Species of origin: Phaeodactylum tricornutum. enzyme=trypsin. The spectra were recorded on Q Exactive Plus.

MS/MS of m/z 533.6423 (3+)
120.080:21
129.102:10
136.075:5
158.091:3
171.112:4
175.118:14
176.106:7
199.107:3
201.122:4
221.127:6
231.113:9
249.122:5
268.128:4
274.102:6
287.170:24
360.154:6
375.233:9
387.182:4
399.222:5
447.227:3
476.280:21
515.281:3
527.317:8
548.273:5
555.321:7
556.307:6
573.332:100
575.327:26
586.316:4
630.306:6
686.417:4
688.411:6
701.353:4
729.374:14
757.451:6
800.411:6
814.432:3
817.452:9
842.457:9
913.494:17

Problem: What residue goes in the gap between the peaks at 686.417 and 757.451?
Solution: They sit 71.034 apart, and that matches alanine (A) (residue mass 71.037).

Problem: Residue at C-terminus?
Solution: Arginine, symbol R.

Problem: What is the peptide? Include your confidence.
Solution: SGELKDVLAIPTSIR, probability 99%

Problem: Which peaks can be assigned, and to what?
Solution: 158.091 y1-NH3+; 171.112 internal PT-CO; 175.118 y1+; 199.107 internal PT; 201.122 internal SI; 274.102 b3+; 287.170 y5++; 375.233 y3+; 387.182 b4+; 399.222 internal DVLA; 476.280 y4+; 515.281 b5+; 555.321 y5-H2O+; 556.307 y5-NH3+; 573.332 y5+; 630.306 b6+; 686.417 y6+; 729.374 b7+; 757.451 y7+; 842.457 b8+; 913.494 b9+